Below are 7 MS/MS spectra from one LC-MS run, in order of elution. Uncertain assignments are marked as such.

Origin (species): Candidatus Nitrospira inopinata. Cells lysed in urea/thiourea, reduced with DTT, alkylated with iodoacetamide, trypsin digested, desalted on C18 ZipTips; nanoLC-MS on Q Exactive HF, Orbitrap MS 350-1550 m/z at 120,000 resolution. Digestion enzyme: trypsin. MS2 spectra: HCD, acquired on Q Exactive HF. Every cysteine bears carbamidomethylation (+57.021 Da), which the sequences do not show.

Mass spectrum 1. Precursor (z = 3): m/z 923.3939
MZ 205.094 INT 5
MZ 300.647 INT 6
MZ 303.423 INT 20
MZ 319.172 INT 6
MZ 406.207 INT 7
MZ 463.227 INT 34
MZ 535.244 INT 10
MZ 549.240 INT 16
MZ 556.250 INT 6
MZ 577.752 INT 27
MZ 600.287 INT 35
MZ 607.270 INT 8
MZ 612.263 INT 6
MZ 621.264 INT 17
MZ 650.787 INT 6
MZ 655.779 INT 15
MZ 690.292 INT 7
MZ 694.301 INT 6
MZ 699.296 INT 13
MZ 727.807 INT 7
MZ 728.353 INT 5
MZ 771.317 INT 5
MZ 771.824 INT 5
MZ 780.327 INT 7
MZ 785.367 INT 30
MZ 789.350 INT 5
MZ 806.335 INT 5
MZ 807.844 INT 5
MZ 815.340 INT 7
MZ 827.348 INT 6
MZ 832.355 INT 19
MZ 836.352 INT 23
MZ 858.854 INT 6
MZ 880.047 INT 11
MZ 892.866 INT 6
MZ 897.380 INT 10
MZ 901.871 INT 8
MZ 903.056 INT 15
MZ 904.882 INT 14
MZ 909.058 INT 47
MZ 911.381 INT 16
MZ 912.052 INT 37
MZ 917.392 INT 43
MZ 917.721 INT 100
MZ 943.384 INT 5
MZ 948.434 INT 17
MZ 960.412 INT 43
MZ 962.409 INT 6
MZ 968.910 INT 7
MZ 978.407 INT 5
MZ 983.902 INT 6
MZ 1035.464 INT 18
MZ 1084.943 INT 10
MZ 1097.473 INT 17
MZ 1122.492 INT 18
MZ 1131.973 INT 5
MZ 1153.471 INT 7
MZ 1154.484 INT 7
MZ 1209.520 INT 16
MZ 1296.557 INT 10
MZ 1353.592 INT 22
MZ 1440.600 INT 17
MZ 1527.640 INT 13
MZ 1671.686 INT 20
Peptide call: (+43.01)-SGQSSRGEQHGSSSGSSSSYGQHGSGSR
P(correct): 85%
Mods: carbamylation on the N-terminus; Molecular formula: C104H162N42O48; Share of listed intensity explained: 77%; Backbone bonds with an ion: 19 of 27; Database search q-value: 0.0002
Matched peaks: 319.17 y3, 406.21 y4, 463.23 y5, 600.29 y6, 300.65 y6²⁺, 728.35 y7, 785.37 y8, 948.43 y9, 1035.46 y10, 1122.49 y11, 1209.52 y12, 1296.56 y13, 1353.59 y14, 1440.60 y15, 1527.64 y16, 807.84 y17²⁺, 1671.69 y18, 836.35 y18²⁺, 904.88 y19²⁺, 968.91 y20²⁺, 880.05 y27³⁺, 832.36 b8, 960.41 b9, 1097.47 b10, 549.24 b10²⁺, 1154.48 b11, 577.75 b11²⁺, 621.26 b12²⁺, 780.33 b16²⁺, 1084.94 b22²⁺, 1153.47 b23²⁺, 827.35 y18-H2O²⁺, 815.34 b8-NH3, 943.38 b9-NH3, 612.26 b12-H2O²⁺, 655.78 b13-H2O²⁺, 699.30 b14-H2O²⁺, 727.81 b15-H2O²⁺, 771.32 b16-H2O²⁺, 771.82 b16-NH3²⁺, 858.85 b18-NH3²⁺, 901.87 b19-H2O²⁺, 983.90 b20-NH3²⁺, 917.39 prec-H2O³⁺, 917.72 prec-NH3³⁺

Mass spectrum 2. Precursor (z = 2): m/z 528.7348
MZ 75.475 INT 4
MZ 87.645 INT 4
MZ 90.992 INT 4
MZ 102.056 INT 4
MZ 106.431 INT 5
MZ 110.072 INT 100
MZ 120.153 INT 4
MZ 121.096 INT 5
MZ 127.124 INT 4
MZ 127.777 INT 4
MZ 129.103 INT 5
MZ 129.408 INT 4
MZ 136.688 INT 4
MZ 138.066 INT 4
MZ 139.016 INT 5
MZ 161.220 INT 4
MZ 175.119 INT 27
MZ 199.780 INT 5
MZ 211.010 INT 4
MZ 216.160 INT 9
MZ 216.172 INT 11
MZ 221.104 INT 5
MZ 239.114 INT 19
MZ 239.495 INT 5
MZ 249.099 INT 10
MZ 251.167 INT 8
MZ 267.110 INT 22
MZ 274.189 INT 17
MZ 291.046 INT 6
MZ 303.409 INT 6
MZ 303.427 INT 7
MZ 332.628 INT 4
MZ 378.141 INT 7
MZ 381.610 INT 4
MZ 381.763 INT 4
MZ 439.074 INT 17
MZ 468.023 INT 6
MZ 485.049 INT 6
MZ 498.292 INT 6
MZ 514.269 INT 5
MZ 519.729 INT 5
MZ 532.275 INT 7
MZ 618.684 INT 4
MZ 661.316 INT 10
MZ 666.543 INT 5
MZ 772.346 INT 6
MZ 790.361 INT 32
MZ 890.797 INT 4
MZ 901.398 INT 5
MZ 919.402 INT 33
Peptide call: HEEEEEVR
P(correct): 99%
Mods: none; Molecular formula: C42H65N13O19; Share of listed intensity explained: 62%; Backbone bonds with an ion: 6 of 7
Matched peaks: 175.12 y1, 274.19 y2, 532.28 y4, 661.32 y5, 790.36 y6, 919.40 y7, 267.11 b2, 514.27 y4-H2O, 772.35 y6-H2O, 901.40 y7-H2O, 249.10 b2-H2O, 378.14 b3-H2O, 239.11 a2, 519.73 prec-H2O²⁺, 102.06 imm. E, 110.07 imm. H

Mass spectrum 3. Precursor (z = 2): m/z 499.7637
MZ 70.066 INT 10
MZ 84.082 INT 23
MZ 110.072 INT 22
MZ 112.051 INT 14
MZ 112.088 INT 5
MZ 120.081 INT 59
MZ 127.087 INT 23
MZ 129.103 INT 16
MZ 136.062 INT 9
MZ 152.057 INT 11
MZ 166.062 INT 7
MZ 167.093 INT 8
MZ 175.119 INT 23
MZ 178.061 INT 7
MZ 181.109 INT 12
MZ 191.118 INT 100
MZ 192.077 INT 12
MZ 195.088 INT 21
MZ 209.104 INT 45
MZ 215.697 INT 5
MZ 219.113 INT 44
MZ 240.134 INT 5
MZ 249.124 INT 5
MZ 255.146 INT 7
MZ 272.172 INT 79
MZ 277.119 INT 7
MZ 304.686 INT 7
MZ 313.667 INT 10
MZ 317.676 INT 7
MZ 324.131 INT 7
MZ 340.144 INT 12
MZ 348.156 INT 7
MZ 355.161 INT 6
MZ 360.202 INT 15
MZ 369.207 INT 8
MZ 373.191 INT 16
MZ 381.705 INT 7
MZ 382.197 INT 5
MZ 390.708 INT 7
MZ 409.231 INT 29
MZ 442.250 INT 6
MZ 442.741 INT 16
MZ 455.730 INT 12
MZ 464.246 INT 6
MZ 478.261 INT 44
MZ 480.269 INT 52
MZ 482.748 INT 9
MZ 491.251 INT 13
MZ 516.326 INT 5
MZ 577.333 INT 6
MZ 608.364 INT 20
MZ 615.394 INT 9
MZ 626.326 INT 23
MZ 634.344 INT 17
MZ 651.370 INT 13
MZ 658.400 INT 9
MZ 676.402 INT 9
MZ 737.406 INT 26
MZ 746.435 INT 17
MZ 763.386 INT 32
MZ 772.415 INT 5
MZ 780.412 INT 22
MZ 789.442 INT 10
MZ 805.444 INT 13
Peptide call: AFEK(+43.01)AHPR
P(correct): 90%
Mods: carbamylation on K4; Molecular formula: C44H67N15O12; Share of listed intensity explained: 58%; Backbone bonds with an ion: 7 of 7; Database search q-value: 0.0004
Matched peaks: 175.12 y1, 272.17 y2, 409.23 y3, 480.27 y4, 651.37 y5, 780.41 y6, 390.71 y6²⁺, 464.25 y7²⁺, 219.11 b2, 348.16 b3, 255.15 y2-NH3, 634.34 y5-NH3, 317.68 y5-NH3²⁺, 763.39 y6-NH3, 381.71 y6-H2O²⁺, 382.20 y6-NH3²⁺, 455.73 y7-NH3²⁺, 191.12 a2, 491.25 prec-NH3²⁺, 181.11 int. AH-CO, 209.10 int. AH, 249.12 int. FE-CO, 277.12 int. FE, 70.07 imm. P, 110.07 imm. H, 112.09 imm. R-NH3, 120.08 imm. F

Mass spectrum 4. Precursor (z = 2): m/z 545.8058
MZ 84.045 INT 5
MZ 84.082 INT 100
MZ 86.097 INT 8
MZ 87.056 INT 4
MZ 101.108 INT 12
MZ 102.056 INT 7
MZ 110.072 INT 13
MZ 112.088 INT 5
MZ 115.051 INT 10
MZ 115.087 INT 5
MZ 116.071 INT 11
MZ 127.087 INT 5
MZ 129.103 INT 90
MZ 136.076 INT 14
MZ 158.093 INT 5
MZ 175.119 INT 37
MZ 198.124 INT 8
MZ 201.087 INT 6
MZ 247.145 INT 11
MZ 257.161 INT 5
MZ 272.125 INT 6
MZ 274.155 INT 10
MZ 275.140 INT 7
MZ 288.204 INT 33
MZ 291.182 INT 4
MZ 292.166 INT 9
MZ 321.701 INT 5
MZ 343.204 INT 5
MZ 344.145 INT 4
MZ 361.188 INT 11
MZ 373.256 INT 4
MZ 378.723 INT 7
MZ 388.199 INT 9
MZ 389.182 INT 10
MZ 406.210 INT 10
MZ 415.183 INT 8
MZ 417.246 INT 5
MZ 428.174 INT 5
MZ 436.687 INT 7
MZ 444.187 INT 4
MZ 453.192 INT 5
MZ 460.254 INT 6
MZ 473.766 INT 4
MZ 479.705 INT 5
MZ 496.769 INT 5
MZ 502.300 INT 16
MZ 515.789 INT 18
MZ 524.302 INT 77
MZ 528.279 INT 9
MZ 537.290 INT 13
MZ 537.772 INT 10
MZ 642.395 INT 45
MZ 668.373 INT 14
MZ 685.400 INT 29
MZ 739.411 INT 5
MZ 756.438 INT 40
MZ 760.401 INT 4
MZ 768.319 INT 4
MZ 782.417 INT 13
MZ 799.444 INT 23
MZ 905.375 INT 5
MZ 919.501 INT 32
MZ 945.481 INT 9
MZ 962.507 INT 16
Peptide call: KYNPK(+43.01)EIR
P(correct): 85%
Mods: carbamylation on K5; Molecular formula: C48H79N15O14; Share of listed intensity explained: 44%; Backbone bonds with an ion: 6 of 7; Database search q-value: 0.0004
Matched peaks: 175.12 y1, 288.20 y2, 417.25 y3, 685.40 y5, 343.20 y5²⁺, 799.44 y6, 962.51 y7, 292.17 b2, 406.21 b3, 158.09 y1-NH3, 668.37 y5-NH3, 782.42 y6-NH3, 945.48 y7-NH3, 274.16 b2-H2O, 275.14 b2-NH3, 388.20 b3-H2O, 389.18 b3-NH3, 101.11 a1, 537.29 prec-NH3²⁺, 84.05 imm. E-H2O, 84.08 imm. K-NH3, 86.10 imm. L/I, 87.06 imm. N, 102.06 imm. E, 112.09 imm. R-NH3, 136.08 imm. Y

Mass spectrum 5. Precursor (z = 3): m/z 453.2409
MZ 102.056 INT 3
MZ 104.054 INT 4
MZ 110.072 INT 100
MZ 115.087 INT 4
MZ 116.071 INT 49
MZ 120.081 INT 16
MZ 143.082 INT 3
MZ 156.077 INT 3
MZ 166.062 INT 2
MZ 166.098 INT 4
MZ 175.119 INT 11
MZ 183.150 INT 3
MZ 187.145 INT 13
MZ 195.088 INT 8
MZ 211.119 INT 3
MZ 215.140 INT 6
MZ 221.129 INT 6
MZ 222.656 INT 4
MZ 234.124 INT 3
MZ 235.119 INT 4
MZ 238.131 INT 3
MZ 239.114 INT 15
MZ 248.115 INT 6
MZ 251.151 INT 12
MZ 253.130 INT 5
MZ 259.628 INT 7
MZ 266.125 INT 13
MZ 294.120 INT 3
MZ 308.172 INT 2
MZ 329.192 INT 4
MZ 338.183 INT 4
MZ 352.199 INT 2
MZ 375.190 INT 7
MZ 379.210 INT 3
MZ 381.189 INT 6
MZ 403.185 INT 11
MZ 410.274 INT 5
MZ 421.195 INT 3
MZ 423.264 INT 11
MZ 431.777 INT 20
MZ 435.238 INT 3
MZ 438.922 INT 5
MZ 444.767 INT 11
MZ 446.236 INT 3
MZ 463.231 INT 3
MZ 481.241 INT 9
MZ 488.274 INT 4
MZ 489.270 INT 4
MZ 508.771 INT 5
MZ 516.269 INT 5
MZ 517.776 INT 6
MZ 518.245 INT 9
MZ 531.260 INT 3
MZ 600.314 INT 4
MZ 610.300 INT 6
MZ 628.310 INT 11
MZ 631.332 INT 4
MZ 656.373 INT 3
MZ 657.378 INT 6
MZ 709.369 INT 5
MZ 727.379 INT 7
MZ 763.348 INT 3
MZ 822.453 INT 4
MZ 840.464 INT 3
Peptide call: HTIEFVLHGAHP
P(correct): 99%
Mods: none; Molecular formula: C63H92N18O16; Share of listed intensity explained: 69%; Backbone bonds with an ion: 10 of 11; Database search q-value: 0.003
Matched peaks: 116.07 y1, 253.13 y2, 381.19 y4, 518.25 y5, 259.63 y5²⁺, 631.33 y6, 239.11 b2, 352.20 b3, 481.24 b4, 628.31 b5, 727.38 b6, 840.46 b7, 489.27 b8²⁺, 517.78 b9²⁺, 235.12 y2-H2O, 463.23 b4-H2O, 610.30 b5-H2O, 709.37 b6-H2O, 822.45 b7-H2O, 508.77 b9-H2O²⁺, 211.12 a2, 600.31 a5, 187.15 int. TI-CO, 195.09 int. HG, 215.14 int. TI, 251.15 int. LH, 266.13 int. HGA, 308.17 int. LHG, 379.21 int. LHGA, 403.19 int. HGAH, 102.06 imm. E, 110.07 imm. H, 120.08 imm. F

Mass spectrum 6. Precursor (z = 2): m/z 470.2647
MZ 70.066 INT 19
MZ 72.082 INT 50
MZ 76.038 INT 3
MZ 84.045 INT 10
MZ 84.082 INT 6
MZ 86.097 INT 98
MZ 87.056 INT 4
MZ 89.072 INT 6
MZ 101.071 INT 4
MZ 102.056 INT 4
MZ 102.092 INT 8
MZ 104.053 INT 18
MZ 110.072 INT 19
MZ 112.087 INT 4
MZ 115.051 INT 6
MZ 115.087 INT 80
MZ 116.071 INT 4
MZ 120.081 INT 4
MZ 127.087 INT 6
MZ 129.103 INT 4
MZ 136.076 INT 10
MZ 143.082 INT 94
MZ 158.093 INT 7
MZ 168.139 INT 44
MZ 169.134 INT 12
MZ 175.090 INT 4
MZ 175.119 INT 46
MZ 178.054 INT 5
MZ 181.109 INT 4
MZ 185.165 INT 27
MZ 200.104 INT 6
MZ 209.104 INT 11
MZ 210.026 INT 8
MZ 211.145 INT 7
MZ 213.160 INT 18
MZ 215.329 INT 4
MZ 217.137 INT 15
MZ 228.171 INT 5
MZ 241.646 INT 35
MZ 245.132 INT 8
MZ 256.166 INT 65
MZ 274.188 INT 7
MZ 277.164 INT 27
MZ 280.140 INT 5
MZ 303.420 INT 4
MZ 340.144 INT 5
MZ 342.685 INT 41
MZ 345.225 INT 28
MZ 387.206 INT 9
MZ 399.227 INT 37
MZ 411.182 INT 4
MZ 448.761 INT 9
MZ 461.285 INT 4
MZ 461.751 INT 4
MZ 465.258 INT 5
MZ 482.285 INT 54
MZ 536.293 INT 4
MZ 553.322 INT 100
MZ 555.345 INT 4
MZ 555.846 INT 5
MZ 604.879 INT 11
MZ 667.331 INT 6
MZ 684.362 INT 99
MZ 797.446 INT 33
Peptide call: (+43.01)-VLMAHAVR
P(correct): 90%
Mods: carbamylation on the N-terminus; Molecular formula: C40H70N14O10S; Share of listed intensity explained: 79%; Backbone bonds with an ion: 7 of 7; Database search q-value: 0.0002
Matched peaks: 175.12 y1, 274.19 y2, 345.23 y3, 482.29 y4, 241.65 y4²⁺, 553.32 y5, 277.16 y5²⁺, 684.36 y6, 342.69 y6²⁺, 797.45 y7, 399.23 y7²⁺, 143.08 b1, 256.17 b2, 387.21 b3, 158.09 y1-NH3, 465.26 y4-NH3, 536.29 y5-NH3, 667.33 y6-NH3, 115.09 a1, 228.17 a2, 461.75 prec-NH3²⁺, 181.11 int. AH-CO, 209.10 int. AH, 217.14 int. LM-CO, 245.13 int. LM, 280.14 int. AHA, 340.14 int. MAH, 411.18 int. MAHA, 72.08 imm. V, 86.10 imm. L/I, 104.05 imm. M, 110.07 imm. H, 112.09 imm. R-NH3

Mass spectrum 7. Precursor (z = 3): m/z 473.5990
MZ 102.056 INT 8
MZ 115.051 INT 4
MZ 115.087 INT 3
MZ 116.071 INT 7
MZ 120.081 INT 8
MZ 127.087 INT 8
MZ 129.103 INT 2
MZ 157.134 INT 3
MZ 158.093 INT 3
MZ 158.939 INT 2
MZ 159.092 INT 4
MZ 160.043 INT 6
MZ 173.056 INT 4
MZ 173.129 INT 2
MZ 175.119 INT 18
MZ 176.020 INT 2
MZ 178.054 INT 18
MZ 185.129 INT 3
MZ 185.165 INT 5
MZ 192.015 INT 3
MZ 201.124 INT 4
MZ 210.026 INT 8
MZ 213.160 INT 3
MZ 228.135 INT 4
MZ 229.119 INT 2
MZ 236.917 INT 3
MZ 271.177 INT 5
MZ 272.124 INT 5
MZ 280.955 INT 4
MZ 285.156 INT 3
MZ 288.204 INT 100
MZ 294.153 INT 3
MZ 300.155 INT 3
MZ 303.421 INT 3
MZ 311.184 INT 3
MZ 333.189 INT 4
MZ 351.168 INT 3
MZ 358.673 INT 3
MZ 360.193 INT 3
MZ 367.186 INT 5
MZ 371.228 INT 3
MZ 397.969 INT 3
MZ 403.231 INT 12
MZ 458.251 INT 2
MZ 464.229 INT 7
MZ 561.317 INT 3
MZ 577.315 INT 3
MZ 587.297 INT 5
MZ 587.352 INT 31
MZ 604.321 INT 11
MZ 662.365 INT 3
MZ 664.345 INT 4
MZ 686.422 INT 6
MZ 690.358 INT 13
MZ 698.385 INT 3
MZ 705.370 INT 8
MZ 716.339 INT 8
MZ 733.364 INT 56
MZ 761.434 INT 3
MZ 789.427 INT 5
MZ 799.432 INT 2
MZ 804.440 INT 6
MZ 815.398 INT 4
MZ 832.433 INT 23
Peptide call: K(+43.01)RFEEVIADIR
P(correct): 55%
Could also be: (+43.01)-KRFEEVIADIR (35%)
Too few site-determining ions to place the modification firmly.
Matched peaks, assuming the first: 175.12 y1, 288.20 y2, 403.23 y3, 587.35 y5, 686.42 y6, 604.32 b4, 733.36 b5, 367.19 b5²⁺, 832.43 b6, 158.09 y1-NH3, 271.18 y2-NH3, 311.18 b2-NH3, 458.25 b3-NH3, 587.30 b4-NH3, 294.15 b4-NH3²⁺, 716.34 b5-NH3, 358.67 b5-NH3²⁺, 815.40 b6-NH3, 705.37 a5, 804.44 a6, 157.13 int. IA-CO, 185.13 int. IA, 185.17 int. VI-CO, 201.12 int. EV-CO, 213.16 int. VI, 229.12 int. EV, 300.16 int. IAD, 102.06 imm. E, 120.08 imm. F